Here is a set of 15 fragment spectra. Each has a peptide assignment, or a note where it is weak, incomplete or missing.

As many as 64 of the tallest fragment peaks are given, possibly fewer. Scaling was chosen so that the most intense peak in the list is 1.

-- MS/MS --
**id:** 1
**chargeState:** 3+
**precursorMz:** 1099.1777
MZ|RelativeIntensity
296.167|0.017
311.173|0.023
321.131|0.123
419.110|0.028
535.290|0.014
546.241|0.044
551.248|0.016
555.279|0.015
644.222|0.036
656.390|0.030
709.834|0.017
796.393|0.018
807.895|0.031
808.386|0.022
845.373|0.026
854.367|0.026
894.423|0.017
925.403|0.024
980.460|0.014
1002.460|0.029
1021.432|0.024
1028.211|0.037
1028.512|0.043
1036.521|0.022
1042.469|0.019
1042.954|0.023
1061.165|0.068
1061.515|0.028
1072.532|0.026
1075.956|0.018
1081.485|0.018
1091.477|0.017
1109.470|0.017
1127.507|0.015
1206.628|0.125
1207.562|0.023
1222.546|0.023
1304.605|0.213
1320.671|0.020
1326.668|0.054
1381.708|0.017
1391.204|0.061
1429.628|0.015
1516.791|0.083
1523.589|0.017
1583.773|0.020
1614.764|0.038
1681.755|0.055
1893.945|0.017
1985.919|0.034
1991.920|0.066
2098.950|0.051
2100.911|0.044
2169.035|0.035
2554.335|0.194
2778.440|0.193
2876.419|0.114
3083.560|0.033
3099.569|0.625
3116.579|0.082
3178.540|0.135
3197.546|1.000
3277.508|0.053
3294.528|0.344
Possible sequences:
1. HGGS[+79.9663]PQPLATTPLSQEPVNPS[+79.9663]PQ[+0.9840]LFM[+15.9949]FLK, probability 0.90
Chemical formula: C142H221N35O49P2S
Taxon: Homo sapiens
Residues the ladder does not order: H1-S4, P5-Q6, P7-L8, L13-E16, P17-V18, S21-K29
Matched peaks: y9 (1207.562); y10 (1304.605); y11++ (709.834); y13 (1614.764); y13++ (807.895); y17++ (1036.521); y18 (2169.035); y23++ (1326.668); b4 (419.110); b6 (644.222); b8 (854.367); b9 (925.403); b11 (1127.507); b16 (1681.755); b19 (1991.920); y9-H3PO4++ (555.279); y10-H3PO4 (1206.628); y11-H3PO4 (1320.671); y13-H3PO4 (1516.791); y23-H3PO4 (2554.335); y24-H2O++ (1381.708); b4-H3PO4 (321.131); b6-H3PO4 (546.241); b11-H2O (1109.470); b16-H3PO4 (1583.773); b19-H3PO4 (1893.945); internal-PVN (311.173)

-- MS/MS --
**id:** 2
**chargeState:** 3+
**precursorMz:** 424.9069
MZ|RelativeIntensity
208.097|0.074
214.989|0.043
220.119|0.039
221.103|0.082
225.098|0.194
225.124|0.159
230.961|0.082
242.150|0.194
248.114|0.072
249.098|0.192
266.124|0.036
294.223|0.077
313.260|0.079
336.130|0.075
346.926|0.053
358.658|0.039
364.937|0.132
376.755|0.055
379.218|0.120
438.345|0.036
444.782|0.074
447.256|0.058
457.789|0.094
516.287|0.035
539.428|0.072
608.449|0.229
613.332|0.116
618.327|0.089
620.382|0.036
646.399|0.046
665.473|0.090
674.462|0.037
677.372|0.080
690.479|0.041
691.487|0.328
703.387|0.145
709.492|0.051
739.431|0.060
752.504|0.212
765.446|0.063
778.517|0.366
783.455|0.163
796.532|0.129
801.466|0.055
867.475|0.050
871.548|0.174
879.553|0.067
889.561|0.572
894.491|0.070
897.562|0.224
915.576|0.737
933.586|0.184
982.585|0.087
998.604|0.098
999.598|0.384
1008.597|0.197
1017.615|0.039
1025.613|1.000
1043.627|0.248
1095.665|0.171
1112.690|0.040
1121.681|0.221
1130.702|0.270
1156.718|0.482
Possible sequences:
1. LQHSTS[+79.9663]ILR[+6.0201]K[+4.0251], probability 0.45
2. LQHST[+79.9663]SILR[+6.0201]K[+4.0251], probability 0.05
3. LQHS[+79.9663]TSILR[+6.0201]K[+4.0251], probability 0.05
Positional isomers that this scan does not fully resolve.
Matched peaks, assuming the first: y2 (313.260); y4 (539.428); y8++ (516.287); b2 (242.150); y5-H3PO4 (608.449); y6-H3PO4 (709.492); y7-H3PO4 (796.532); y8-H3PO4 (933.586); b2-NH3 (225.124)

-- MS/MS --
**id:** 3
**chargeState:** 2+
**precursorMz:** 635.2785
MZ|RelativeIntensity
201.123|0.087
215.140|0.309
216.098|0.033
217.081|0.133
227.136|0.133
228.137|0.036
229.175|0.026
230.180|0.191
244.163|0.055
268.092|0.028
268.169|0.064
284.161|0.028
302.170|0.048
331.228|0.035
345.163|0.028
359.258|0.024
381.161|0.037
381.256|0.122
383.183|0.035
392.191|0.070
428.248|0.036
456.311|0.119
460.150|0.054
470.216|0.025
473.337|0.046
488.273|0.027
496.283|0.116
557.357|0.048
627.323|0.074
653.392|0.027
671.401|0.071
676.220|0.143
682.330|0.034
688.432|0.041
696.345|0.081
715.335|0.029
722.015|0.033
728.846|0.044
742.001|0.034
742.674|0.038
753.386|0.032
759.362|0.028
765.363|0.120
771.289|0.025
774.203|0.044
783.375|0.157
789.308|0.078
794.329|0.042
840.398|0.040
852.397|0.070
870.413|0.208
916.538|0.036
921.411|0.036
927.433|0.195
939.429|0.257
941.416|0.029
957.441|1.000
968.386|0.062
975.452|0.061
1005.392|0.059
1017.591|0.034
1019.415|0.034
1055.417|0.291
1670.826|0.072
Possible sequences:
1. TLSSSS[+79.9663]MDLSR[+6.0201], probability 0.98
Chemical formula: C40[13C]6H83N14O23PS
Taxon: Homo sapiens
Residues the ladder does not order: T1-L2, S10-R11
Matched peaks: y2 (268.169); y3 (381.256); y4 (496.283); y5 (627.323); y6 (794.329); y8 (968.386); y9 (1055.417); b2 (215.140); b3 (302.170); y6-H3PO4 (696.345); y7-H3PO4 (783.375); y7-H3PO4++ (392.191); y8-H3PO4 (870.413); y9-H3PO4 (957.441); b3-H2O (284.161); internal-LS (201.123)

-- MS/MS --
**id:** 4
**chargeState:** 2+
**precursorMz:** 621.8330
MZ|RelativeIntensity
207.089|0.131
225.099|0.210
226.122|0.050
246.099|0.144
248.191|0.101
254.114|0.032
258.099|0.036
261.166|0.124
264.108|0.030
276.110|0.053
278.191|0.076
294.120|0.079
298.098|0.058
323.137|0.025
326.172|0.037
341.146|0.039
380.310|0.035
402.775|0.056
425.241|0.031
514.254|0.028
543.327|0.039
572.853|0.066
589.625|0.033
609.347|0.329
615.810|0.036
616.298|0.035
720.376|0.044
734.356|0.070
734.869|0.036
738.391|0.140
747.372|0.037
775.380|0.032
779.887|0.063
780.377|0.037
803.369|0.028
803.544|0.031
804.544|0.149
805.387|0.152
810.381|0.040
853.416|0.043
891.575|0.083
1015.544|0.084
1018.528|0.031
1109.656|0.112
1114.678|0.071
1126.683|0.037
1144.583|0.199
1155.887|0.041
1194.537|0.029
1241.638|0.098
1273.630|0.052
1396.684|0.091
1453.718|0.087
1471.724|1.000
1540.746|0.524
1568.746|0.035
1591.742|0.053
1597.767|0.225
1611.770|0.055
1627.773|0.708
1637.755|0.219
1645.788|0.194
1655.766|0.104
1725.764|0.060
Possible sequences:
1. S[+79.9663]SPSPEVVK[+4.0251]PK[+4.0251], probability 0.40
2. SS[+79.9663]PSPEVVK[+4.0251]PK[+4.0251], probability 0.25
Positional isomers that this scan does not fully resolve.
Matched peaks, assuming the first: y2 (248.191); y3 (380.310); y7 (804.544); y7++ (402.775); y8 (891.575); b3-H3PO4 (254.114); b4-H3PO4 (341.146)

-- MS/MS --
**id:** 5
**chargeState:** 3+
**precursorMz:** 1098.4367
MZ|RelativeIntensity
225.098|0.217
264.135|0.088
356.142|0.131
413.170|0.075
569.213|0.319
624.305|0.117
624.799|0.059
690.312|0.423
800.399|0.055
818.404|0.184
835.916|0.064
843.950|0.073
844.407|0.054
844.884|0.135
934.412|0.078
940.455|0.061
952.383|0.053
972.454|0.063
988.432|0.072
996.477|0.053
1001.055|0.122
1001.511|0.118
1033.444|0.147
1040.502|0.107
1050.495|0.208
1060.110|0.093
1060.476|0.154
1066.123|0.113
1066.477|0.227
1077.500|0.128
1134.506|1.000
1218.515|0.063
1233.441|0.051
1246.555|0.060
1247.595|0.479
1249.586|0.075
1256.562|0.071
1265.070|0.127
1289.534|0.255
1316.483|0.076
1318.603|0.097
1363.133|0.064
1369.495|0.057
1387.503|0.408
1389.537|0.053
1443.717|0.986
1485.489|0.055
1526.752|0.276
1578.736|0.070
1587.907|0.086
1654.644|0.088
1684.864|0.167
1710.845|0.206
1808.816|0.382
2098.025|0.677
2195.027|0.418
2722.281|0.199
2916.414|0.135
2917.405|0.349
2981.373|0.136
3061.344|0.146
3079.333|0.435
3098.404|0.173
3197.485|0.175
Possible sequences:
1. SHMSGS[+79.9663]PGPGGS[+79.9663]NTAPST[+79.9663]PVIGGSDKPGMEEK, probability 0.45
2. SHMSGS[+79.9663]PGPGGSNT[+79.9663]APST[+79.9663]PVIGGSDKPGMEEK, probability 0.20
3. SHMS[+79.9663]GSPGPGGS[+79.9663]NTAPST[+79.9663]PVIGGSDKPGMEEK, probability 0.10
Positional isomers that this scan does not fully resolve.
Matched peaks, assuming the first: y6 (690.312); y7 (818.404); y10 (1077.500); y11 (1134.506); y12 (1247.595); y12++ (624.305); y14 (1443.717); y17 (1808.816); b2 (225.098); b3 (356.142); b15 (1485.489); y7-H2O (800.399); y15-H3PO4 (1526.752); y17-H3PO4 (1710.845); y26-H3PO4++ (1265.070); b6-H3PO4 (569.213); b14-H3PO4 (1316.483); b15-H3PO4 (1387.503)

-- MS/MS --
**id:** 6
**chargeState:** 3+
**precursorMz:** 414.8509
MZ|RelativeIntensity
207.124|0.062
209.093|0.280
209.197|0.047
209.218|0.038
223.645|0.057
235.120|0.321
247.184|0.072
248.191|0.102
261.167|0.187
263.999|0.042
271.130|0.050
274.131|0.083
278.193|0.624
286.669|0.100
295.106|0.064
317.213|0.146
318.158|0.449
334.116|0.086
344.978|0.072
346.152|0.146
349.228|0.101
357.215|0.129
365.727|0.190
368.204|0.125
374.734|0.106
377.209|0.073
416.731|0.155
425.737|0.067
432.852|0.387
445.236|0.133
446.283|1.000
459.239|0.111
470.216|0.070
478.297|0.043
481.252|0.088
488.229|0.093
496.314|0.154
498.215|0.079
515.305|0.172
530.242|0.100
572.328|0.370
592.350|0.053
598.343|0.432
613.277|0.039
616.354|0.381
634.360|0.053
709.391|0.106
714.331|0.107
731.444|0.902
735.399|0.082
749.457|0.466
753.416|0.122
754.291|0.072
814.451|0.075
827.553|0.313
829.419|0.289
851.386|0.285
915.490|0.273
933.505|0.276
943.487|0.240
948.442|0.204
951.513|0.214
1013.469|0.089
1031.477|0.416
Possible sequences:
1. IT[+79.9663]PHTS[+79.9663]PAPR[+6.0201], probability 0.98
Chemical formula: C41[13C]6H79N15O20P2
Taxon: Homo sapiens
Residues the ladder does not order: I1-T2, P9-R10
Matched peaks: y2 (278.193); y3 (349.228); y4 (446.283); y4++ (223.645); y5 (613.277); y6 (714.331); y7 (851.386); y8 (948.442); b2 (295.106); y2-NH3 (261.167); y5-H3PO4 (515.305); y6-H3PO4 (616.354); y7-H3PO4 (753.416); y7-H3PO4++ (377.209); y8-H3PO4++ (425.737); y9-H3PO4 (1031.477)

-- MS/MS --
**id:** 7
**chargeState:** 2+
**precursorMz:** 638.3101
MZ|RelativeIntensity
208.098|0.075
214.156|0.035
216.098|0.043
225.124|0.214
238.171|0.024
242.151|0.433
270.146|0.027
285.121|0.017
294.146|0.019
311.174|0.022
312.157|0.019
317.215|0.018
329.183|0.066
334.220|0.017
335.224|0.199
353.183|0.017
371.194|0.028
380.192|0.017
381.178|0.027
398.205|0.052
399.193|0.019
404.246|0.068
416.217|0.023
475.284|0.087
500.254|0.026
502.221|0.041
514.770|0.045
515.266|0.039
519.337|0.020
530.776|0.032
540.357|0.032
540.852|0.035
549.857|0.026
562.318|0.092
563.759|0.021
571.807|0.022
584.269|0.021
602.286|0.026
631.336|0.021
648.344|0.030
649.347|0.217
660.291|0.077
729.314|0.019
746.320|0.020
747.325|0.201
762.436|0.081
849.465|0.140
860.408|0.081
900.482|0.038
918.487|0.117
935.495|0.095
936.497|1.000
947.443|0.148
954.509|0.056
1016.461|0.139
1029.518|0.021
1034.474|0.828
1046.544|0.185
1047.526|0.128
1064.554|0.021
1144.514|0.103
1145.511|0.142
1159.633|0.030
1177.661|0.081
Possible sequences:
1. IQSSLSSAS[+79.9663]PSK[+4.0251], probability 0.99
Chemical formula: C49H83[2H]4N14O23P
Taxon: Homo sapiens
Residues the ladder does not order: I1-Q2, S7-A8, S11-K12
Matched peaks: y2 (238.171); y3 (335.224); y4 (502.221); y6 (660.291); y7 (747.325); y8 (860.408); y9 (947.443); y10 (1034.474); b2 (242.151); b3 (329.183); b4 (416.217); y3-H2O (317.215); y4-H3PO4 (404.246); y5-H3PO4 (475.284); y6-H3PO4 (562.318); y7-H3PO4 (649.347); y7-H2O (729.314); y8-H3PO4 (762.436); y9-H3PO4 (849.465); y10-H3PO4 (936.497); y10-H2O (1016.461); y11-H3PO4 (1064.554); y11-H2O (1144.514); y11-NH3 (1145.511); b2-NH3 (225.124); b3-H2O (311.174); b3-NH3 (312.157); b4-H2O (398.205); b4-NH3 (399.193); a2 (214.156); internal-QS (216.098)

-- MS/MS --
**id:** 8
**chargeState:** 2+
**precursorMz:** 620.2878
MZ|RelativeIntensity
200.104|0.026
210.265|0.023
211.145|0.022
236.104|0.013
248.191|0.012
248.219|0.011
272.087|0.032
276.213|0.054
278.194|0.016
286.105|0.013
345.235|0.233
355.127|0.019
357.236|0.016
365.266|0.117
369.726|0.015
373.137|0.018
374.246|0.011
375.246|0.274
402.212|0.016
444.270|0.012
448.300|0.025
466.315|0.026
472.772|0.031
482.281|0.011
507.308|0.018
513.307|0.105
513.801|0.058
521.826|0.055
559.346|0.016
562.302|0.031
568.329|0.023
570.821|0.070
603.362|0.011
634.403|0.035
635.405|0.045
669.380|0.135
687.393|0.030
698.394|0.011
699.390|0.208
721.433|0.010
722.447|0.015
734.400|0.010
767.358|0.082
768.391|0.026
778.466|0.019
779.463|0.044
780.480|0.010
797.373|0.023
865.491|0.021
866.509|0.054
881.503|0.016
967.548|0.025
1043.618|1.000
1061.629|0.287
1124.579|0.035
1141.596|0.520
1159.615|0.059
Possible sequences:
1. R[+6.0201]LS[+79.9663]PSAS[+79.9663]PPR[+6.0201], probability 0.65
Matched peaks: y2 (278.194); y3 (375.246); y7 (797.373); b2 (276.213); y3-H2O (357.236); y4-H3PO4 (444.270); y7-H3PO4 (699.390); b3-H3PO4 (345.235); b7-H3PO4 (767.358); a2 (248.219)

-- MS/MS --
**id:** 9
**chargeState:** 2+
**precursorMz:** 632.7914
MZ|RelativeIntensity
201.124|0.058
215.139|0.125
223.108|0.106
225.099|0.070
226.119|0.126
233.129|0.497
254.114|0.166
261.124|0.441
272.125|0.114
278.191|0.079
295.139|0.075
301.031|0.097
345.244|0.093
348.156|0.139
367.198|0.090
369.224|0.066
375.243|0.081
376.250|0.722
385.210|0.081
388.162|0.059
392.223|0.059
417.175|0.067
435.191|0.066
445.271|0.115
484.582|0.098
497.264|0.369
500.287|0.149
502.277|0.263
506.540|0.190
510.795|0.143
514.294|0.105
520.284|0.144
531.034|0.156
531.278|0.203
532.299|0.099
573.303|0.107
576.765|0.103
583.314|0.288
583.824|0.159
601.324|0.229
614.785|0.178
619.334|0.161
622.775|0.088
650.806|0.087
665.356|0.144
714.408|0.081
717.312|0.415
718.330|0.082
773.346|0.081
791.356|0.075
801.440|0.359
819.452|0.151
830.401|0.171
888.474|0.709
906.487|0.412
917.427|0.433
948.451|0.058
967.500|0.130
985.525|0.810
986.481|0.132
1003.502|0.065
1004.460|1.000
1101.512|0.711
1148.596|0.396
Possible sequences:
1. YPSSISSS[+79.9663]PQK[+4.0251], probability 0.90
2. YPSSISS[+79.9663]SPQK[+4.0251], probability 0.05
Positional isomers that this scan does not fully resolve.
Chemical formula: C51H78[2H]4N13O22P
Taxon: Homo sapiens
Residues the ladder does not order: S6-S8, P9-K11
Matched peaks, assuming the first: y3 (376.250); y6 (717.312); y7 (830.401); y8 (917.427); y9 (1004.460); y10 (1101.512); b2 (261.124); b3 (348.156); b4 (435.191); y4-H3PO4 (445.271); y5-H3PO4 (532.299); y6-H3PO4 (619.334); y8-H3PO4 (819.452); y9-H3PO4 (906.487); y10-H3PO4++ (502.277); b4-H2O (417.175); b8-H3PO4 (791.356); a2 (233.129); internal-SI (201.124); internal-PQ (226.119); internal-PSS-H2O (254.114); internal-PSS (272.125); internal-PSSI (385.210)

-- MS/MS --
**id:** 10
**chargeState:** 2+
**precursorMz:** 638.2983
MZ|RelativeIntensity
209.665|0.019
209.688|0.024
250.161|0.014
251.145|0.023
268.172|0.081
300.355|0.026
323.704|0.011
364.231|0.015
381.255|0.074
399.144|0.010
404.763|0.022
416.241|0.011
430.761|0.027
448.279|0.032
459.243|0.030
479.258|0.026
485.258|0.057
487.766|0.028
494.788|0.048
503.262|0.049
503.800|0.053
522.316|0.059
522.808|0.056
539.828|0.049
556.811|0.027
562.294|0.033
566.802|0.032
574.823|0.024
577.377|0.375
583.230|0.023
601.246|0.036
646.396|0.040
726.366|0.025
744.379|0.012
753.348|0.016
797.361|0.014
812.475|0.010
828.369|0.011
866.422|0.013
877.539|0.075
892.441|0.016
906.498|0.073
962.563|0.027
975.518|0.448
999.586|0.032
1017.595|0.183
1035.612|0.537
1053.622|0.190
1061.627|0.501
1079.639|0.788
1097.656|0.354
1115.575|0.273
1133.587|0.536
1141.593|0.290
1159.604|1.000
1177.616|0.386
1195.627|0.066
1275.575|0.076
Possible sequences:
1. T[+79.9663]TSR[+6.0201]S[+79.9663]PVLSR[+6.0201], probability 0.60
2. TTS[+79.9663]R[+6.0201]S[+79.9663]PVLSR[+6.0201], probability 0.20
3. TT[+79.9663]SR[+6.0201]S[+79.9663]PVLSR[+6.0201], probability 0.15
Positional isomers that this scan does not fully resolve.
Taxon: Homo sapiens
Matched peaks, assuming the first: y2 (268.172); y3 (381.255); y5 (577.377); y6 (744.379); y7 (906.498); y2-H2O (250.161); y2-NH3 (251.145); y3-NH3 (364.231); y6-H3PO4 (646.396); y6-H2O (726.366); y6-H3PO4++ (323.704); y7-H3PO4++ (404.763); y8-H2O (975.518); y8-H3PO4++ (448.279); b5-H3PO4 (601.246); b7-H3PO4 (797.361)

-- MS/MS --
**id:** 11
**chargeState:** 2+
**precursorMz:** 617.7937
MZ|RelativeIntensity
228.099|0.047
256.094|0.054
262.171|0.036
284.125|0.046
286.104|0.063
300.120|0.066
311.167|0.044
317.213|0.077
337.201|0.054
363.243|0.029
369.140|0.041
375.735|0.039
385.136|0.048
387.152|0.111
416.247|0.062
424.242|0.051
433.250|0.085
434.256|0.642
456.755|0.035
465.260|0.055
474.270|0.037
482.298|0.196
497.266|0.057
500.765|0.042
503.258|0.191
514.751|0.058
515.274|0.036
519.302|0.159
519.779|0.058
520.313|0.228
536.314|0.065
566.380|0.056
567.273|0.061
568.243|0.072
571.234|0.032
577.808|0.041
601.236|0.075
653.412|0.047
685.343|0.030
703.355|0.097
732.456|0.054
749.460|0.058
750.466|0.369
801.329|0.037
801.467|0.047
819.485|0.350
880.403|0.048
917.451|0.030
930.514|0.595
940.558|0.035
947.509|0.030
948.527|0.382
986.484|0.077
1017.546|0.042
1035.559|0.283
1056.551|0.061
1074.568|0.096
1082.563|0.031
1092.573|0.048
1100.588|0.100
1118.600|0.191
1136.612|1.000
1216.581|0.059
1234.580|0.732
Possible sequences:
1. TSES[+79.9663]PSK[+4.0251]PGEK[+4.0251], probability 0.98
Chemical formula: C47H72[2H]8N13O23P
Taxon: Homo sapiens
Residues the ladder does not order: S2-E3, G9-K11
Matched peaks: y3 (337.201); y4 (434.256); y5 (566.380); y6 (653.412); y7 (750.466); y7++ (375.735); y8 (917.451); y10++ (567.273); b7 (801.329); y2-H2O (262.171); y4-H2O (416.247); y7-H2O (732.456); y8-H3PO4 (819.485); y9-H3PO4 (948.527); y9-H2O++ (514.751); y10-H3PO4 (1035.559); b3-H2O (300.120); b4-H3PO4 (387.152); b6-H3PO4 (571.234); b7-H3PO4 (703.355); b10-H3PO4 (986.484); precursor (1234.580); internal-PGE (284.125); internal-PSK[+4.0251] (317.213)

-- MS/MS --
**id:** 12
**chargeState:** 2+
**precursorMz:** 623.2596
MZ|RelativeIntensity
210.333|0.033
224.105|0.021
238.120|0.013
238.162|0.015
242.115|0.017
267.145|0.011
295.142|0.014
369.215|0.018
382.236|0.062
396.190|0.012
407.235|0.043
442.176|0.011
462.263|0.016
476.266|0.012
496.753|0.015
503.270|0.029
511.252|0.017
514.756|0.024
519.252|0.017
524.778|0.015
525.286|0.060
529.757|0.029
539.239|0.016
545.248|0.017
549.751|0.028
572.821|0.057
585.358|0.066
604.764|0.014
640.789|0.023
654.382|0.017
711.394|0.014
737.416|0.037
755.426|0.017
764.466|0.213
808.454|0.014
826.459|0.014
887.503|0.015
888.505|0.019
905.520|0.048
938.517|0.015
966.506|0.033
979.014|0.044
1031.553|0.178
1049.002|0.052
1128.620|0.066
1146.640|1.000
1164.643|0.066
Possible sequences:
1. GS[+79.9663]PATS[+79.9663]PHLGR[+6.0201], probability 0.70
Matched peaks: y2 (238.162); y5 (585.358); y9++ (511.252); y6-H3PO4 (654.382); y7-H3PO4 (755.426); y8-H3PO4 (826.459); y9-H3PO4++ (462.263); b3-H3PO4 (224.105); b4-H3PO4 (295.142); b5-H3PO4 (396.190)

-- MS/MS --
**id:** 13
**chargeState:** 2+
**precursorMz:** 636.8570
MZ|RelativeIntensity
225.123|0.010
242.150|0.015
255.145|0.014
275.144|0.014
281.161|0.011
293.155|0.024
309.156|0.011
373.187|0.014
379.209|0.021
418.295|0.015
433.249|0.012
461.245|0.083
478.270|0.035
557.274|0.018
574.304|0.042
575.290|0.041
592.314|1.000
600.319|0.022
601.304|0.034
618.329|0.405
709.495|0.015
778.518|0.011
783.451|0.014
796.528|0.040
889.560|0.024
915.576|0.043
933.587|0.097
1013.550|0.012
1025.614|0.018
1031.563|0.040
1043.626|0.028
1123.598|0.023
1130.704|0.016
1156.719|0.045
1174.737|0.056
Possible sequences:
1. LQHS[+79.9663]TSILR[+6.0201]K[+4.0251], probability 0.30
2. LQHST[+79.9663]SILR[+6.0201]K[+4.0251], probability 0.25
3. LQHSTS[+79.9663]ILR[+6.0201]K[+4.0251], probability 0.25
Positional isomers that this scan does not fully resolve.
Matched peaks, assuming the first: y8 (1031.563); b2 (242.150); b3 (379.209); y6-H2O (709.495); y7-H3PO4 (796.528); y8-H3PO4 (933.587); y8-H2O (1013.550); b2-NH3 (225.123); b5-H3PO4++ (275.144)

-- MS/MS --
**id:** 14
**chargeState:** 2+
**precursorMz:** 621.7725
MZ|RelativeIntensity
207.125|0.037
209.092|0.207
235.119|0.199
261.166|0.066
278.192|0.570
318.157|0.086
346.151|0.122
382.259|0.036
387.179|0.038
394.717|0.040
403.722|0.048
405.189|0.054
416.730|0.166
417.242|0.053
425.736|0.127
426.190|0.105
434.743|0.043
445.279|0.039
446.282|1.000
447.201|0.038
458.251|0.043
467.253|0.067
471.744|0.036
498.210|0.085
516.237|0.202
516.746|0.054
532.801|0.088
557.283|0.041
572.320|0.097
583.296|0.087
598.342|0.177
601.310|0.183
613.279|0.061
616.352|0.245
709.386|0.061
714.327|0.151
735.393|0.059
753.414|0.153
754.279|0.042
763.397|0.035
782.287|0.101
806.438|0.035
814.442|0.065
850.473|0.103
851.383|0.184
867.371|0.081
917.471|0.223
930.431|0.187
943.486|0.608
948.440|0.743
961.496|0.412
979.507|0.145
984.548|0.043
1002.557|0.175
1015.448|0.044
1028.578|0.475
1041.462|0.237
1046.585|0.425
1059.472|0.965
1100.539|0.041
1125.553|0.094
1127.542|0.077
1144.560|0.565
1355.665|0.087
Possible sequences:
1. IT[+79.9663]PHTS[+79.9663]PAPR[+6.0201], probability 0.95
Chemical formula: C41[13C]6H79N15O20P2
Taxon: Homo sapiens
Residues the ladder does not order: I1-T2, P7-A8, P9-R10
Matched peaks: y2 (278.192); y4 (446.282); y5 (613.279); y6 (714.327); y7 (851.383); y7++ (426.190); y8 (948.440); y2-NH3 (261.166); y6-H3PO4 (616.352); y7-H3PO4 (753.414); y8-H3PO4 (850.473); y8-H2O (930.431); y8-H3PO4++ (425.736); y9-H3PO4++ (516.237); b8-H3PO4 (867.371)

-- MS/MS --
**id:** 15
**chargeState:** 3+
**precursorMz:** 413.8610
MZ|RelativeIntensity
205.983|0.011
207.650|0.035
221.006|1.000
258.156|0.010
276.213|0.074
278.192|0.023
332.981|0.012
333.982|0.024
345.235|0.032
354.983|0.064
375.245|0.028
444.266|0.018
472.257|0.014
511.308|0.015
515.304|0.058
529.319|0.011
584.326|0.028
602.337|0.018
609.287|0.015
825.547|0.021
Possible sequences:
1. R[+6.0201]LS[+79.9663]PSAS[+79.9663]PPR[+6.0201], probability 0.98
Chemical formula: C33[13C]12H80N16O20P2
Taxon: Homo sapiens
Residues the ladder does not order: R1-L2, S3-S7, P9-R10
Matched peaks: y2 (278.192); y3 (375.245); b2 (276.213); y4-H3PO4 (444.266); y5-H3PO4 (515.304); y5-H3PO4++ (258.156); y6-H3PO4 (602.337); b3-H3PO4 (345.235); b5-H3PO4 (529.319); b5-H2O (609.287)

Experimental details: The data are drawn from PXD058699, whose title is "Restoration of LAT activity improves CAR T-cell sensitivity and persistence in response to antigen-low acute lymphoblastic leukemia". The sample originates from Homo sapiens. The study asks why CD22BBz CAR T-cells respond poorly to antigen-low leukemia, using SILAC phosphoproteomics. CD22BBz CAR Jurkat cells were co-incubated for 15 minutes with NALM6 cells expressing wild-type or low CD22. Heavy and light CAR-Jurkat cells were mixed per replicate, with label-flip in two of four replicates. Peptides were generated by digestion with trypsin. What were the spectra measured on? Q Exactive HF-X. Note that fragments of known charge are reported as if singly charged.